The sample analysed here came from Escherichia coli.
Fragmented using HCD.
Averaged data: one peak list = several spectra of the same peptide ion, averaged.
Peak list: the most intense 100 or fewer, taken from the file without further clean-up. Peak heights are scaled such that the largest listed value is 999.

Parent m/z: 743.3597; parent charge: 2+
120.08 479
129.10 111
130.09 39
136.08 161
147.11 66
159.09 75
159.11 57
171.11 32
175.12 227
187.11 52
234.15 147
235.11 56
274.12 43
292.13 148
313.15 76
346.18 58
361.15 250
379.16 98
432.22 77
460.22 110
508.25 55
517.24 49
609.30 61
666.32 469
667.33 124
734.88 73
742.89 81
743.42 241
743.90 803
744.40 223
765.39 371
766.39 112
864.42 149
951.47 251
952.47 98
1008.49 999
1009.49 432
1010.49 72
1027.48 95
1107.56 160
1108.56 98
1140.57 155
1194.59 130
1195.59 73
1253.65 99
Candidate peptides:
1. SGFSVGWVGTFADR	99%
Modifications: none
Calculated monoisotopic mass: 1484.7048 Da
Intensity explained: 66%
Fragment ions:
120.08	imm. F
159.09	imm. W
159.11	int SV-CO
175.12	y1
187.11	int SV
235.11	int FS
274.12	b3-H2O
292.13	b3
361.15	b4-H2O
379.16	b4
460.22	b5-H2O
508.25	y4
517.24	b6-H2O
609.30	y5
666.32	y6
667.33	y6 13C
765.39	y7
766.39	y7 13C
951.47	y8
952.47	y8 13C
1008.49	y9
1009.49	y9 13C
1010.49	y9 13C2
1107.56	y10
1108.56	y10 13C
1194.59	y11
1195.59	y11 13C